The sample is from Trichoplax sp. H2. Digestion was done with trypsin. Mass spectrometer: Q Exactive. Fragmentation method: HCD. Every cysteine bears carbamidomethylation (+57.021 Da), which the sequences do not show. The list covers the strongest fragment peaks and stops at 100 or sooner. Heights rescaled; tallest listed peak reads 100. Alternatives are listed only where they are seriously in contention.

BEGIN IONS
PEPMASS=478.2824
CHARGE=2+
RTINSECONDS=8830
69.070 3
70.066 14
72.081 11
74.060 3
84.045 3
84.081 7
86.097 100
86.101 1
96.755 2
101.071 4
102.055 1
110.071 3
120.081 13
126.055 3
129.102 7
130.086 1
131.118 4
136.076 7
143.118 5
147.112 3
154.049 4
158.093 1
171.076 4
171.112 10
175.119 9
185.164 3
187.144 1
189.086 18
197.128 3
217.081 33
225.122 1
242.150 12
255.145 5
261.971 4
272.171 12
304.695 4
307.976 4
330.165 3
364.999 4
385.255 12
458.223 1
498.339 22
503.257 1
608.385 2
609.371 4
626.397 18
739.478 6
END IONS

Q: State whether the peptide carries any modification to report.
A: No modification to report.

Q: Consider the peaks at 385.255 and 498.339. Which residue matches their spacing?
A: gap=113.084; residue=leucine or isoleucine (L/I); residue mass=113.084

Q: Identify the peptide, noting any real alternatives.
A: SEIQILPR [near certain]

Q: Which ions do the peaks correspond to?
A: 175.119: y1, 272.171: y2, 385.255: y3, 498.339: y4, 626.397: y5, 739.478: y6, 217.081: b2, 330.165: b3, 458.223: b4, 158.093: y1-NH3, 255.145: y2-NH3, 609.371: y5-NH3, 189.086: a2, 242.150: internal IQ, 70.066: imm P, 84.045: imm E-H2O, 86.097: imm L/I, 101.071: imm Q, 102.055: imm E

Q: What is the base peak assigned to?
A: At m/z 86.097: imm L/I, corresponding to the immonium ion of leucine or isoleucine.